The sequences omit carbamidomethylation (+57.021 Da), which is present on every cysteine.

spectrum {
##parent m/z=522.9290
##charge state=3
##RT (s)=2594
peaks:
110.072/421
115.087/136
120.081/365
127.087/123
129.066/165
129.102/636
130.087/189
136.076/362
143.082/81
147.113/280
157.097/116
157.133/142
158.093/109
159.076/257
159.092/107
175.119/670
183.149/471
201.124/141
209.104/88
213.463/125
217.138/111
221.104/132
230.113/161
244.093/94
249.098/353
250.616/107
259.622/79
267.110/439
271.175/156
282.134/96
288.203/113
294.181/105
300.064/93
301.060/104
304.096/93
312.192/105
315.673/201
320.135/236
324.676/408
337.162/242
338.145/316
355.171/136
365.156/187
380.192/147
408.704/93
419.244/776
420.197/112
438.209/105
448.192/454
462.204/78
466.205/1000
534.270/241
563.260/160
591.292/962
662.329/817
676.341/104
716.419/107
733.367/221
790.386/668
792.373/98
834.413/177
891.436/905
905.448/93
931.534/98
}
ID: EHAQPITGAAGDMLR (0.99)
PTMs: none; Molecular formula: C65H107N21O22S; Explained intensity: 69%; Backbone bonds with an ion: 13 of 14; Precursor neutral mass: 1565.765 Da
Fragment annotation: b4 at 466.205, y5 at 591.292, y9 at 891.436, y6 at 662.329, y3 at 419.244, y1 at 175.119, y8 at 790.386, b4-H2O at 448.192, b2 at 267.110, imm. H at 110.072, b2-H2O at 249.098, b3 at 338.145, int TG at 159.076, int HAQ at 337.162, y4 at 534.270, b3-H2O at 320.135, y7 at 733.367, b8 at 834.413, int GA at 129.066, int TGA at 230.113, b5 at 563.260, y2-NH3 at 271.175, b7-H2O++ at 380.192, int AA-CO at 115.087, y2 at 288.203, y1-NH3 at 158.093, a4 at 438.209, int PIT-H2O at 294.181, int PIT at 312.192, b6 at 676.341, b5++ at 282.134, int AGD at 244.093, int GDM at 304.096, b8-H2O++ at 408.704, b9 at 905.448, int HA at 209.104, int AA at 143.082

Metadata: The sample derives from Dreissena polymorpha. The protease used was trypsin. Recorded on Q Exactive.